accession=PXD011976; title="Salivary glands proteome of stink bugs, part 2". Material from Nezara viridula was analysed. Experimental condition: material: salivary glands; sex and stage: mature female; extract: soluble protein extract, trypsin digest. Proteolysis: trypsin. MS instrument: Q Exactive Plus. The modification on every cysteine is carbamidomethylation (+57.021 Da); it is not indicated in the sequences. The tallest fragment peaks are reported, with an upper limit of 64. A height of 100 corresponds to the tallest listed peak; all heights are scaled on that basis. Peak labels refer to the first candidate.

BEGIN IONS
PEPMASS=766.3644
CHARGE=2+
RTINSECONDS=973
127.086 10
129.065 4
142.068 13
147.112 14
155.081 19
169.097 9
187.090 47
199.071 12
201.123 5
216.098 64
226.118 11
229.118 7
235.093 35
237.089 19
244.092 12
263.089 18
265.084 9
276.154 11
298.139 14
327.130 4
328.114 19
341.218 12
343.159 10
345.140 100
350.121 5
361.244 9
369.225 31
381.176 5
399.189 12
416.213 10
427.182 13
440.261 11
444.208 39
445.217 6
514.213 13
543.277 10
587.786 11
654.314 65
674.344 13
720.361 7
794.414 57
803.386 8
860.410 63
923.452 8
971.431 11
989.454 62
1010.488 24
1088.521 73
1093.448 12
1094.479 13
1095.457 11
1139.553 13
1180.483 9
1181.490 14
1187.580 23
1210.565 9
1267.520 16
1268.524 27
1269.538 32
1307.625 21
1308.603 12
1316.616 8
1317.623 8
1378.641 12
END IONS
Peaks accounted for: 147.11 -> y1; 276.15 -> y2; 674.34 -> y6; 803.39 -> y7; 860.41 -> y8; 989.45 -> y9; 1088.52 -> y10; 1187.58 -> y11; 1316.62 -> y12; 216.10 -> b2; 345.14 -> b3; 444.21 -> b4; 543.28 -> b5; 971.43 -> y9-H2O; 199.07 -> b2-NH3; 327.13 -> b3-H2O; 328.11 -> b3-NH3; 427.18 -> b4-NH3; 654.31 -> b6-H2O; 416.21 -> a4; 201.12 -> int(EV-CO); 229.12 -> int(EV); 244.09 -> int(NE); 343.16 -> int(NEV); 1317.62 -> y12 M+1
Match: TNEVVEGENNAVEK (confidence 0.99)
Mods: none | Error: -1.3 ppm | Bonds covered: 9 of 13 | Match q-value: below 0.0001 | Protein match: Ataxin-2 C-terminal domain-containing protein (NEZAVI_LOCUS13744, A0A9P0HPR8) | Protein's organism: Nezara viridula | Neutral mass: 1530.714 Da | Order taken from the database: T1-N2, N9-V12
Further peaks fit a co-eluting peptide: GPAPAESEPQEAPPR, 2+, precursor 766.87. Ions: 155.08 -> b2; 226.12 -> b3; 369.23 -> y3; 440.26 -> y4; 794.41 -> y7; 923.45 -> y8; 1010.49 -> y9; 1210.57 -> y11; 1307.63 -> y12